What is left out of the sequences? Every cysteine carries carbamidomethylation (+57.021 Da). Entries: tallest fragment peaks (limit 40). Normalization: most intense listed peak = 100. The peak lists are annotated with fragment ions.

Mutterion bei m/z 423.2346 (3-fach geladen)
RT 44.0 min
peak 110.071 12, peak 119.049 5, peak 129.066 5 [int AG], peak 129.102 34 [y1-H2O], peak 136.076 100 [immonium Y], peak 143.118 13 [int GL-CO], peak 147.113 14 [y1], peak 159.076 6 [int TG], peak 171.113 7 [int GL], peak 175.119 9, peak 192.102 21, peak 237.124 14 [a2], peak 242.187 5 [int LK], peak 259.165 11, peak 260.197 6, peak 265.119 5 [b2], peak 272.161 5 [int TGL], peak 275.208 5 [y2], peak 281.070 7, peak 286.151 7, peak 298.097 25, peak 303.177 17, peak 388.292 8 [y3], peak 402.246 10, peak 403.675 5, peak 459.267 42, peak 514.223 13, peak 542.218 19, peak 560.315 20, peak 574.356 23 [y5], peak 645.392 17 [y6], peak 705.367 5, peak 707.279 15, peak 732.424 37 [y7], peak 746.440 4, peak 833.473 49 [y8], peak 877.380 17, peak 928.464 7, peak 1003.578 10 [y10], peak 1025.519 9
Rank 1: YTGLTSAGELKK
ID confidence: 0.99
PTMs: none; Theoretical neutral mass: 1266.6820 Da; Precursor error: +0.0 ppm; Share of listed intensity explained: 55%; Bond coverage: 8 of 11; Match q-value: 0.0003; Precursor neutral mass: 1266.682 Da; Order not shown by the fragments: Y1-T2, G3-L4, G8-E9
Likely interfering peptide: CHPFYTGVQR [z=3] - y1 175.12, b2 298.10, y2 303.18, y3 402.25, y4 459.27, b4 542.22, y5 560.32

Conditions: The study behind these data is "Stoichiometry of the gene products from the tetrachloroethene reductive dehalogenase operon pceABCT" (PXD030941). Protease: trypsin. Data acquired on Orbitrap Exploris 480.